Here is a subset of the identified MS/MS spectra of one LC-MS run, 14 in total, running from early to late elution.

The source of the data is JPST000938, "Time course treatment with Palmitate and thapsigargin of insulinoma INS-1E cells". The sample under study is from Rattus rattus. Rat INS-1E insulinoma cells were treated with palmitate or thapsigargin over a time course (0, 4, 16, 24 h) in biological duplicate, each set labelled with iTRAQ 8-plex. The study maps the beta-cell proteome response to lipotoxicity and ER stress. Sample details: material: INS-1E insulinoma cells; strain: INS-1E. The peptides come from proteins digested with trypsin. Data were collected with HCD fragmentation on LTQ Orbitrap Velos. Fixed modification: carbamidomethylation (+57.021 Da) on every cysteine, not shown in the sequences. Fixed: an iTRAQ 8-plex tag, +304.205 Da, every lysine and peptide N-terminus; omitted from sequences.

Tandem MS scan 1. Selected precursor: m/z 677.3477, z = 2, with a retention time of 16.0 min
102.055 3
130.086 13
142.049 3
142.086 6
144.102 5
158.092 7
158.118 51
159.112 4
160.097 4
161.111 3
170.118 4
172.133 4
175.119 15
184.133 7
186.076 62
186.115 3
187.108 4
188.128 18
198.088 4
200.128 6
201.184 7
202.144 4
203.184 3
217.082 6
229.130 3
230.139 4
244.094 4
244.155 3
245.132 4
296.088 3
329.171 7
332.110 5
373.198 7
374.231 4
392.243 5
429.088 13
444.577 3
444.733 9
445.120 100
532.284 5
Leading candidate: SVSEDQSAAR
Confidence: fairly confident
Peak identities:
102.055	E immonium
158.092	y_1-NH3
175.119	y_1
229.130	y_2-NH3
392.243	b_1
532.284	y_5

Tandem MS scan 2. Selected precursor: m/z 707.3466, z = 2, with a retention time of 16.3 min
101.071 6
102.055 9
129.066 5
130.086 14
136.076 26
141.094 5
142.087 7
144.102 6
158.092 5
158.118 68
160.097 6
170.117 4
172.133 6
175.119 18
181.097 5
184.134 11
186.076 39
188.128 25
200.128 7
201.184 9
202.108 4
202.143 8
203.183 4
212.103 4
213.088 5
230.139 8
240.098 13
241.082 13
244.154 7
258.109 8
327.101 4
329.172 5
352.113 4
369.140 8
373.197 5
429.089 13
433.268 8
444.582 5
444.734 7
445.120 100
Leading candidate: QEQEEYQR
Confidence: fairly confident
Peak identities:
101.071	Q immonium
102.055	E immonium
136.076	Y immonium
158.092	y_1-NH3
175.119	y_1
433.268	b_1

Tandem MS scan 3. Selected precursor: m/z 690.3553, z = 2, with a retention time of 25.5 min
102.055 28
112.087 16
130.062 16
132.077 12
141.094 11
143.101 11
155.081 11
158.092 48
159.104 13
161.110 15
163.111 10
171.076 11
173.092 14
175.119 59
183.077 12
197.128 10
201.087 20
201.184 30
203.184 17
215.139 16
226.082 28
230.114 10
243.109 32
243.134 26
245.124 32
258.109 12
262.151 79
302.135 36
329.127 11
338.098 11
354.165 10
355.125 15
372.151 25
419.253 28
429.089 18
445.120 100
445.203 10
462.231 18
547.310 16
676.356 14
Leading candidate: NQELEAESR
Confidence: confident
Peak identities:
102.055	E immonium
112.087	R-NH3 immonium
158.092	y_1-NH3
175.119	y_1
245.124	y_2-NH3
262.151	y_2
419.253	b_1
445.203	y_4-NH3
462.231	y_4
547.310	b_2
676.356	b_3

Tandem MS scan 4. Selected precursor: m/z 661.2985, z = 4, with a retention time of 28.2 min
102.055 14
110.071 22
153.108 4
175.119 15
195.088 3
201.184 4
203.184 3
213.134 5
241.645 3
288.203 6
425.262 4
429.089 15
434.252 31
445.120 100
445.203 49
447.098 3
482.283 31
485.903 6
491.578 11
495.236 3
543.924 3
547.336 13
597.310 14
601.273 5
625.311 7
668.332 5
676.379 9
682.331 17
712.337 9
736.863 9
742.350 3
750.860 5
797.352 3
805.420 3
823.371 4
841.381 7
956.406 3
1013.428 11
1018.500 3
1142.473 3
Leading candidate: ELEECQRNHEGDEDDGHIR
Confidence: confident
Peak identities:
102.055	E immonium
110.071	H immonium
175.119	y_1
195.088	int GH
213.134	y_3²⁺
241.645	y_4²⁺
288.203	y_2
425.262	y_3
434.252	b_1
445.203	int CQR
482.283	y_4
543.924	b_10³⁺
547.336	b_2
597.310	y_5
601.273	b_12³⁺
625.311	b_7²⁺
676.379	b_3
682.331	b_8²⁺
712.337	y_6
742.350	b_9-NH3²⁺
750.860	b_9²⁺
805.420	b_4
841.381	y_7
956.406	y_8
1013.428	y_9
1142.473	y_10

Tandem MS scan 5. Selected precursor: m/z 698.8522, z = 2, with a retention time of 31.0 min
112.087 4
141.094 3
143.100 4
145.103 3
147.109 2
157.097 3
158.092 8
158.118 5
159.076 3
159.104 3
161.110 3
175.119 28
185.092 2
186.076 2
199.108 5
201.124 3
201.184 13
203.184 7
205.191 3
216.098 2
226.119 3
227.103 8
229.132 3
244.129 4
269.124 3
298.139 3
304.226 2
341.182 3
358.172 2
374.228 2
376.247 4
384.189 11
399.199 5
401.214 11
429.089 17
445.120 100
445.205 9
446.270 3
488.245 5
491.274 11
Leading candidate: ADLSAM(+15.99)SPER
Confidence: confident
Peak identities:
112.087	R-NH3 immonium
158.092	y_1-NH3
175.119	y_1
376.247	b_1
384.189	y_3-NH3
401.214	y_3
445.205	y_8-NH3²⁺
488.245	y_4
491.274	b_2

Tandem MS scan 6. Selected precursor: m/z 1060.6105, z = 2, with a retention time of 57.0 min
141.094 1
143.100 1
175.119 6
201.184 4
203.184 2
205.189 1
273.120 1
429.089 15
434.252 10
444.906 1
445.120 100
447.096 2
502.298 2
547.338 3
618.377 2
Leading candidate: ELALQPKDDIVDR
Confidence: fairly confident
Peak identities:
175.119	y_1
273.120	y_2-NH3
434.252	b_1
502.298	y_4
547.338	b_2
618.377	b_3

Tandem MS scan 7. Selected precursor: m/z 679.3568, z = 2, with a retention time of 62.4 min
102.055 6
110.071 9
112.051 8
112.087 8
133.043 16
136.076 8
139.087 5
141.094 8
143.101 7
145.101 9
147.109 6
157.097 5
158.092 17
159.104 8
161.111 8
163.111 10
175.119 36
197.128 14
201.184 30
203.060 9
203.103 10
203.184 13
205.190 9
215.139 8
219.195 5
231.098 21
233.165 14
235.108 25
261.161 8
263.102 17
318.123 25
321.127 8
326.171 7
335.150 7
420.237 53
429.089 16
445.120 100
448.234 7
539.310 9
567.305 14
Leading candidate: DFITEICR
Confidence: confident
Peak identities:
102.055	E immonium
112.087	R-NH3 immonium
133.043	C(cam) immonium
158.092	y_1-NH3
175.119	y_1
318.123	y_2-NH3
335.150	y_2
420.237	b_1
448.234	y_3
539.310	a_2
567.305	b_2

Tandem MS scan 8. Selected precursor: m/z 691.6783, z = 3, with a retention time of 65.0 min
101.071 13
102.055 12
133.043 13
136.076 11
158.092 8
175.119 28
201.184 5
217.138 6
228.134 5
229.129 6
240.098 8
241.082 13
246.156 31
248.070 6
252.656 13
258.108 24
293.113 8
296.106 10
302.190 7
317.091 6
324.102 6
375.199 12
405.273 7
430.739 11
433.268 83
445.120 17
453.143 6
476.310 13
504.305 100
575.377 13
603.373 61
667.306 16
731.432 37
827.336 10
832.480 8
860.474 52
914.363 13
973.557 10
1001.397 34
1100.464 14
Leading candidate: QAVQELVSSCYEEAR
Confidence: confident
Peak identities:
101.071	Q immonium
102.055	E immonium
133.043	C(cam) immonium
136.076	Y immonium
158.092	y_1-NH3
175.119	y_1
228.134	int VQ
229.129	y_2-NH3
240.098	int QE-H2O
246.156	y_2
248.070	int SC
258.108	int QE
293.113	int YE
296.106	int CY-CO
324.102	int CY
375.199	y_3
405.273	a_1
433.268	b_1
453.143	int CYE
476.310	a_2
504.305	b_2
575.377	a_3
603.373	b_3
667.306	y_5
731.432	b_4
827.336	y_6
832.480	a_5
860.474	b_5
914.363	y_7
973.557	b_6
1001.397	y_8
1100.464	y_9

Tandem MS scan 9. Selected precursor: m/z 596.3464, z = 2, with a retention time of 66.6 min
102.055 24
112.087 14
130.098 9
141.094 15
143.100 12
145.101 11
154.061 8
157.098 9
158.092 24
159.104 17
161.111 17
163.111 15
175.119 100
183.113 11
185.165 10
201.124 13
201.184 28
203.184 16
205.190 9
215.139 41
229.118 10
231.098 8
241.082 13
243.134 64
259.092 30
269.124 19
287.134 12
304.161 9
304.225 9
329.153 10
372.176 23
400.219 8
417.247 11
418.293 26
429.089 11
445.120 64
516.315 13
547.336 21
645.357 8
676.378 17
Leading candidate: LEEVLER
Confidence: confident
Peak identities:
102.055	E immonium
112.087	R-NH3 immonium
158.092	y_1-NH3
175.119	y_1
287.134	y_2-NH3
304.161	y_2
400.219	y_3-NH3
417.247	y_3
418.293	b_1
516.315	y_4
547.336	b_2
645.357	y_5
676.378	b_3

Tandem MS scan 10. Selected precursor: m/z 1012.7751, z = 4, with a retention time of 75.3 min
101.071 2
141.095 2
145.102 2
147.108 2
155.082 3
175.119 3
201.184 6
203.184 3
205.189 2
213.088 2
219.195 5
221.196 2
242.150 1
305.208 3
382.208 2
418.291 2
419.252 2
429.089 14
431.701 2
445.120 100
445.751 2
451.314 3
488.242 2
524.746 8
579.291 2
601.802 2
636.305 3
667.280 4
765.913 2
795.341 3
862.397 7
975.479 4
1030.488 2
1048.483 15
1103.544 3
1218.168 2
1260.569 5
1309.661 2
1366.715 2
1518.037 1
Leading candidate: NCGPELQVTNIDKLENALVAPDPGVQTSGSCR
Confidence: fairly confident
Peak identities:
101.071	Q immonium
175.119	y_1
305.208	cleaved tag
382.208	int PGVQ
419.252	b_1
524.746	y_10²⁺
579.291	b_2
636.305	b_3
667.280	y_6
795.341	y_7
862.397	b_5
975.479	b_6
1030.488	y_10-H2O
1048.483	y_10
1103.544	b_7
1260.569	y_12

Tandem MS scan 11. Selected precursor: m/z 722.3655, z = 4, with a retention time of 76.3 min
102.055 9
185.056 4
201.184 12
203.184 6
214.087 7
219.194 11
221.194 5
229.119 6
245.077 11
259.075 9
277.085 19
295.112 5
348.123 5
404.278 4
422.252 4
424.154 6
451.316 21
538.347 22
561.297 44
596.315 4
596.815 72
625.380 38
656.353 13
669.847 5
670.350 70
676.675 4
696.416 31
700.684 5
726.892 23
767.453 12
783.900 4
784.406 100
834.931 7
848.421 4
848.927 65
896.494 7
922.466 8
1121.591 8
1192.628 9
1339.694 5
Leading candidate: VRGPEYDAFLDEFM(+15.99)EAASSK
Confidence: confident
Peak identities:
102.055	E immonium
229.119	int LD
245.077	int DE
259.075	int M(+15.99)E-H2O
277.085	int M(+15.99)E
295.112	int FM(+15.99)
348.123	int M(+15.99)EA
404.278	b_1
422.252	b_5²⁺
424.154	int EFM(+15.99)
451.316	y_1
538.347	y_2
561.297	b_7²⁺
596.815	b_8²⁺
625.380	y_3
670.350	b_9²⁺
696.416	y_4
726.892	b_10²⁺
767.453	y_5
784.406	b_11²⁺
848.927	b_12²⁺
896.494	y_6
922.466	b_13²⁺
1121.591	b_7
1192.628	b_8
1339.694	b_9

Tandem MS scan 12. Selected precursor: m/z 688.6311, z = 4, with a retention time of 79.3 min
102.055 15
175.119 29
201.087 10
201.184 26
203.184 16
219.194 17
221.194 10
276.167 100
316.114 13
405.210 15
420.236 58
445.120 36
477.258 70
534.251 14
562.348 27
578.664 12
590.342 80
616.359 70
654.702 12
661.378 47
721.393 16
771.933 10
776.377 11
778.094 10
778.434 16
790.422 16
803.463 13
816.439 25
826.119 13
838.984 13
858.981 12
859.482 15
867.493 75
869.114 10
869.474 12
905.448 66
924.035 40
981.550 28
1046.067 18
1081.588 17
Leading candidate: DGLAEDLGALKQRLEEETR
Confidence: confident
Peak identities:
102.055	E immonium
175.119	y_1
201.087	int AE
276.167	y_2
316.114	int AED
405.210	y_3
420.236	b_1
477.258	b_2
534.251	y_4
562.348	a_3
578.664	y_12³⁺
590.342	b_3
616.359	y_13³⁺
654.702	y_14³⁺
661.378	b_4
721.393	y_16³⁺
776.377	y_6
778.094	y_18³⁺
778.434	y_18³⁺+i
790.422	b_5
803.463	y_10²⁺
826.119	b_17³⁺
838.984	y_11²⁺
858.981	y_12-NH3²⁺
859.482	y_12-NH3²⁺+i
867.493	y_12²⁺
905.448	b_6
924.035	y_13²⁺
981.550	y_14²⁺
1046.067	y_15²⁺
1081.588	y_16²⁺

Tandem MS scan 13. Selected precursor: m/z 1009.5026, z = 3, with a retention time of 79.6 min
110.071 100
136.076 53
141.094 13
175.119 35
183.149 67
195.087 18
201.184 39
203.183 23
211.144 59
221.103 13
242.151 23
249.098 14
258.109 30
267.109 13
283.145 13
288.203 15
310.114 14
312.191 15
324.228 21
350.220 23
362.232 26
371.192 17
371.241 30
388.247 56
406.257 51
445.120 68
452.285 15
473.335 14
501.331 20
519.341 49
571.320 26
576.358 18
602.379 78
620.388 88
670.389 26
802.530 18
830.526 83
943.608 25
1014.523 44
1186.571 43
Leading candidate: TLTPIIQEYFEHGDTNEVAEM(+15.99)LR
Confidence: fairly confident
Peak identities:
110.071	H immonium
136.076	Y immonium
175.119	y_1
183.149	int PI-CO
195.087	int HG
211.144	int PI
242.151	int IQ
249.098	int EH-H2O
258.109	int QE
267.109	int EH
288.203	y_2
310.114	int HGD
312.191	int LTP
324.228	int PII
371.192	int IQE
371.241	y_3-CH4SO
406.257	b_1
452.285	int PIIQ
501.331	b_2-H2O
519.341	b_2
571.320	y_5-CH4SO
602.379	b_3-H2O
620.388	b_3
670.389	y_6-CH4SO
802.530	a_5
830.526	b_5
943.608	b_6
1014.523	y_9-CH4SO
1186.571	y_11-CH4SO

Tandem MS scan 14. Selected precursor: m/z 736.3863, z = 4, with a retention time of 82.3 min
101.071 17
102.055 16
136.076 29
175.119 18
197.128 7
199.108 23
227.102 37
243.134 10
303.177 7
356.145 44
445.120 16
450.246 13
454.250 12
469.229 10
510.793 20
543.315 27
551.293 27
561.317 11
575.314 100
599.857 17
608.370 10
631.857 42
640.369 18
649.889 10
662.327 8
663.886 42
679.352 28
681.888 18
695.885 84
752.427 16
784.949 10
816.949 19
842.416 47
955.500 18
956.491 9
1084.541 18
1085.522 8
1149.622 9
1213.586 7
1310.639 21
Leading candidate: M(+15.99)DRALLELQLEPEELYQTFQR
Confidence: confident
Peak identities:
101.071	Q immonium
102.055	E immonium
136.076	Y immonium
175.119	y_1
199.108	int EP-CO
227.102	int EP
243.134	int LE
303.177	y_2
356.145	int EPE
450.246	y_3
454.250	b_5²⁺
469.229	int LEPE
510.793	b_6²⁺
551.293	y_4
575.314	b_7²⁺
631.857	b_8²⁺
662.327	y_5-NH3
679.352	y_5
695.885	b_9²⁺
752.427	b_10²⁺
816.949	b_11²⁺
842.416	y_6
955.500	y_7
956.491	y_7+i
1084.541	y_8
1149.622	b_7
1213.586	y_9
1310.639	y_10